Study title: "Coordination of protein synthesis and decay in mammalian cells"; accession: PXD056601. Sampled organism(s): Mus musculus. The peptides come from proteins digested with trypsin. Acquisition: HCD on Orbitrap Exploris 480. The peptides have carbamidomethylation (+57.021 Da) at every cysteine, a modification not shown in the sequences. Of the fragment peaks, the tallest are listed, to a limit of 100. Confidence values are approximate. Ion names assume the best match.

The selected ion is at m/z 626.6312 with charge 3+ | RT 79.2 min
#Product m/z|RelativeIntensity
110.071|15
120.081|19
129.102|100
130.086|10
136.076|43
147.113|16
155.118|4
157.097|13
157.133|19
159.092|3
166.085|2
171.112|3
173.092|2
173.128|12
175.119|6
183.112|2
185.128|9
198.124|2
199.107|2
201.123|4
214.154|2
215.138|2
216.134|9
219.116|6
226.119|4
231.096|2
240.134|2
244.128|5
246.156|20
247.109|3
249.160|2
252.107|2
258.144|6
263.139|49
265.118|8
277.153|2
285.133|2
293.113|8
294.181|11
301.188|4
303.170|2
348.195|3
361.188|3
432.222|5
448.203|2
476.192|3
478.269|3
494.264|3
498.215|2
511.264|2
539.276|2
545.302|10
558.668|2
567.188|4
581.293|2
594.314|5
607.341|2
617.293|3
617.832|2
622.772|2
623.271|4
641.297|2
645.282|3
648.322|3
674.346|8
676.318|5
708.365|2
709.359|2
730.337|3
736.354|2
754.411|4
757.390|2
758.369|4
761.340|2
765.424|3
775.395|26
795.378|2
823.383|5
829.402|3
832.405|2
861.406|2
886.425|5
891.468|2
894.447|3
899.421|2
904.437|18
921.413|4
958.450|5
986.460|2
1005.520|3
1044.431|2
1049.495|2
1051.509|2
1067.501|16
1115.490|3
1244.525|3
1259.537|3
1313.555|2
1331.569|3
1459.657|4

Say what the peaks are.
166.085 [y1], 263.139 [y2], 478.269 [y4], 736.354 [y6], 899.421 [y7], 761.340 [y12(2+)], 861.406 [y14(2+)], 157.097 [b2], 244.128 [b3], 832.405 [b8], 226.119 [b3-18], 129.102 [a2], 216.134 [a3], 173.128 [int. SL-28], 183.112 [int. SL-18], 201.123 [int. SL], 252.107 [int. NH], 265.118 [int. YE-28], 285.133 [int. HF], 293.113 [int. YE], 110.071 [imm(H)], 120.081 [imm(F)], 136.076 [imm(Y)]

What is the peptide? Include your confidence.
GVSLSNHHFYEESKPF
Conf.: 0.99

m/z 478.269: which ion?
m/z 478.269 corresponds to y4, i.e. the last 4 residues (SKPF), charge 1+.

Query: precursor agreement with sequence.
The deviation from the calculated m/z of 626.6321 is -1.4 ppm.